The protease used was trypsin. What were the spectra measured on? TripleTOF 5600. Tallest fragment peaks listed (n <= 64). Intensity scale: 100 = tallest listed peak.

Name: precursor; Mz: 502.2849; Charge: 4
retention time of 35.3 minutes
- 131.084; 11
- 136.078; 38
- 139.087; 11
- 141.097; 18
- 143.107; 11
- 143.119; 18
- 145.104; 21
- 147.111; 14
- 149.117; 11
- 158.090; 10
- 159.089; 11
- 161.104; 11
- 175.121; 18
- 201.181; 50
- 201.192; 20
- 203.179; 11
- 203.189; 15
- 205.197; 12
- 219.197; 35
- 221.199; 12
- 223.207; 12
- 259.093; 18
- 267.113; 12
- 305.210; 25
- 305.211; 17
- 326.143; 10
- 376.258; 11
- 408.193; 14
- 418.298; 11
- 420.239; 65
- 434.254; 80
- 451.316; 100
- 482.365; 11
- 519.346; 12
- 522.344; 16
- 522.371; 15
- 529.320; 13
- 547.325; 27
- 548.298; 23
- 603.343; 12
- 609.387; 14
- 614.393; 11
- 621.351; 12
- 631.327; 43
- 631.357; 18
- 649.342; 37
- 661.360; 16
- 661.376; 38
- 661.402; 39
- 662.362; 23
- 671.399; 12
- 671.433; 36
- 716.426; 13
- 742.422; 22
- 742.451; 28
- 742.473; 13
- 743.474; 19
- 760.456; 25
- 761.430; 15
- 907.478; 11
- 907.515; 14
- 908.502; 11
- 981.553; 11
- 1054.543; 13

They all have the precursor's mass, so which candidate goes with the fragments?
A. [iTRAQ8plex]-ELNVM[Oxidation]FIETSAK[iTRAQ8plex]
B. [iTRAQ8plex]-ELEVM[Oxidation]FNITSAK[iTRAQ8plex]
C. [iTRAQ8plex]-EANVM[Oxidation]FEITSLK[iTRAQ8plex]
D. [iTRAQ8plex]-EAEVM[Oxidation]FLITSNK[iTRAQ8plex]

The answer is A. b and y ions with a match: 8 for A, 3 for B, 2 for C and 2 for D.

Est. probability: 0.90
Peaks accounted for: 305.21 -> tag ion, 408.19 -> internal-M[Oxidation]FI, 420.24 -> y5++, 434.25 -> b1, 451.32 -> y1, 519.35 -> a2, 522.34 -> y2, 529.32 -> b2-H2O, 609.39 -> y3, 661.38 -> b3, 742.45 -> b4-H2O, 760.46 -> b4, 907.48 -> b5, 1054.54 -> b6